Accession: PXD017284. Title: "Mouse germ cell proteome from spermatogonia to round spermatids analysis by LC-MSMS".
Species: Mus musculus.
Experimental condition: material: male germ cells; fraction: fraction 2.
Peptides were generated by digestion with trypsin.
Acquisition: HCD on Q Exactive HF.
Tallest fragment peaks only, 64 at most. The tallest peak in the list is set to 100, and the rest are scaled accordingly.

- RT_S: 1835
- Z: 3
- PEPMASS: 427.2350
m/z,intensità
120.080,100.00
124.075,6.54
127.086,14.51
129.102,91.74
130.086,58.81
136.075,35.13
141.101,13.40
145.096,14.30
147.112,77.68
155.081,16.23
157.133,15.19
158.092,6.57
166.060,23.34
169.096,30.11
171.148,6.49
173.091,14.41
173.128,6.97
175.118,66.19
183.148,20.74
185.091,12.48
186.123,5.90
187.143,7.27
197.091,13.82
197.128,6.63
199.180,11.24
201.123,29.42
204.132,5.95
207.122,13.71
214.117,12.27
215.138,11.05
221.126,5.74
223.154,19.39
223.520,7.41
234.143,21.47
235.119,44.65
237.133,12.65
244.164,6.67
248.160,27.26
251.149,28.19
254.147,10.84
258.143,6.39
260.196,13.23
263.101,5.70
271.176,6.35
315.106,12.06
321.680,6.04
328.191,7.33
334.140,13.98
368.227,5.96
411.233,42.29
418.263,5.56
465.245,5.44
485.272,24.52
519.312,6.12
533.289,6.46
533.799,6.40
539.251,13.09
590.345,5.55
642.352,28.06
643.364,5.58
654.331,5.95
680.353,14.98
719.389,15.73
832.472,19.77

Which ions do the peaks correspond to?
129.102 y1-H2O
147.112 y1
130.086 y1-NH3
248.160 y2
485.272 y9++
832.472 y8
719.389 y7
197.091 b2-NH3
214.117 b2
533.799 y10++
519.312 y5
186.123 a2
590.345 y6

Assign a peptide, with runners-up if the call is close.
VNPHLEAGTLTK
P(correct): 99%
Next best: none

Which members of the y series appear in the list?
y1, y2, y5, y6, y7, y8, y9 and y10.

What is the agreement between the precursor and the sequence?
The deviation from the calculated m/z of 427.2383 is -7.8 ppm.

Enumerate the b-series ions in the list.
b2.